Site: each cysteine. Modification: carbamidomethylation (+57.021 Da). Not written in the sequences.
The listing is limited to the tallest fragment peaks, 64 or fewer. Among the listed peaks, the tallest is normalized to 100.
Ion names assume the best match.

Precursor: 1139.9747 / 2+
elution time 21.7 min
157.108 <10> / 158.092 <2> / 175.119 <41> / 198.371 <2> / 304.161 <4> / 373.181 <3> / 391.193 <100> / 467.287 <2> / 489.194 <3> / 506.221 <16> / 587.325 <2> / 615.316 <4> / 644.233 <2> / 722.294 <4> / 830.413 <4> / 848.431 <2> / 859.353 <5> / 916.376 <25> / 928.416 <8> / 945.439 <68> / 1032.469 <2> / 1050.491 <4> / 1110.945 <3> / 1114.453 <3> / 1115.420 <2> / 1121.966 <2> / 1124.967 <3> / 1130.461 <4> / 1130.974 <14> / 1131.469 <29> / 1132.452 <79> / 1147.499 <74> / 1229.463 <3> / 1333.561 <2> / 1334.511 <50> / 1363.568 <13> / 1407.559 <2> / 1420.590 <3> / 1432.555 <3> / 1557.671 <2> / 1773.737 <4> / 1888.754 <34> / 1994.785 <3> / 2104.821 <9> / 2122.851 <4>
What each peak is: 175.119 y1; 304.161 y2; 391.193 y3; 506.221 y4; 722.294 y6; 859.353 y7; 916.376 y8; 1132.452 y10; 1334.511 y12; 1994.785 y19; 2122.851 y20; 615.316 b6; 830.413 b8; 945.439 b9; 1032.469 b10; 1147.499 b11; 1363.568 b13; 1420.590 b14; 1773.737 b17; 1888.754 b18; 2104.821 b20; 157.108 y1-H2O; 158.092 y1-NH3; 373.181 y3-H2O; 489.194 y4-NH3; 1115.420 y10-NH3; 1229.463 y11-H2O; 928.416 b9-NH3; 1130.461 b11-NH3; 587.325 a6; 1130.974 precursor-H2O²⁺; 1131.469 precursor-NH3²⁺
Likeliest peptide: RQGSSVSQDSDSEGHSEDSER
Confidence in the match: very high, 99%
PTMs: none
Molecular formula: C85H135N31O43
Calculated mass: 2277.9330 Da
Share of listed intensity explained: 95%
Bond coverage: 14 of 20
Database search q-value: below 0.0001
From protein: Filaggrin (FLG, P20930)
Organism: Homo sapiens
Neutral mass: 2277.935 Da
Residues whose order the peaks leave open: G3-V6, S7-Q8, S12-E13, S16-E17

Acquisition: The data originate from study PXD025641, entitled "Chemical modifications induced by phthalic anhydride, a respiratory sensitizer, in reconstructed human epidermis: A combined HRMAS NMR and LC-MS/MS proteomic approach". Source species: Homo sapiens. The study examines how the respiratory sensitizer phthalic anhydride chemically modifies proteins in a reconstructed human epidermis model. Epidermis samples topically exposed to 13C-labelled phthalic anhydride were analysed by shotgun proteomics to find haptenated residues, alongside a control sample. Conditions of this sample: material: reconstructed human epidermis; treatment: phthalic anhydride (13C). Proteolysis: trypsin. Run on Q Exactive HF.